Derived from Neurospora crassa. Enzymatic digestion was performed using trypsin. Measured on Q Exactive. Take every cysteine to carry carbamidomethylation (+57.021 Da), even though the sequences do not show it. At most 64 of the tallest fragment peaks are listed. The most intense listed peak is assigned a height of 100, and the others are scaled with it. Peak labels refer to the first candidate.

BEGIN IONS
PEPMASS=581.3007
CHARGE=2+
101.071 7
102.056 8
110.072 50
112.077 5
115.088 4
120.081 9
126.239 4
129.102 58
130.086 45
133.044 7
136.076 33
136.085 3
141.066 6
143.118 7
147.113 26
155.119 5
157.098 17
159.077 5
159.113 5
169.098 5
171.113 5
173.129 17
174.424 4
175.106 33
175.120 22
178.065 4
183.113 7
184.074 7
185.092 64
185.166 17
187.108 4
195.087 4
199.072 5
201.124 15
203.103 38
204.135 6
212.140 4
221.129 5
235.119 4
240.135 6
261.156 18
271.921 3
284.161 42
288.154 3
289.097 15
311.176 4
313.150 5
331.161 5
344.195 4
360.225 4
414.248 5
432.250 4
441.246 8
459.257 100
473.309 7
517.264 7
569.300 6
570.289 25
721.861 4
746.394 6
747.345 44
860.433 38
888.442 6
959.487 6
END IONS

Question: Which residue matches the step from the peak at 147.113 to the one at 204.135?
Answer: The observed gap, 57.022, agrees with the residue mass of glycine (G), 57.021.

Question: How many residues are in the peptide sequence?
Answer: Peptide length = 11 residues.

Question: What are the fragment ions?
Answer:
147.113  y1
204.135  y2
261.156  y3
459.257  y5
747.345  y7
860.433  y8
203.103  b2
129.102  y1-18
130.086  y1-17
187.108  y2-17
344.195  y4-18
441.246  y5-18
221.129  y5-18^2+
569.300  y6-18
570.289  y6-17
185.092  b2-18
284.161  b3-18
175.106  a2
141.066  internal-TG-18
159.077  internal-TG
173.129  internal-TV-28
183.113  internal-TV-18
201.124  internal-TV
289.097  internal-CQ
313.150  internal-PTGG
101.071  Imm-Q
133.044  Imm-C(cam)

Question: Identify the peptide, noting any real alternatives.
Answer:
1. TTVLCQPTGGK, probability 0.99

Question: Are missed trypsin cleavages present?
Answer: Missed cleavages: none.

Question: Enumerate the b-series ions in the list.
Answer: b2.

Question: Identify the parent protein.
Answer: Small ribosomal subunit protein eS27 (crp-6, Q7RVN2), residues 60 to 70.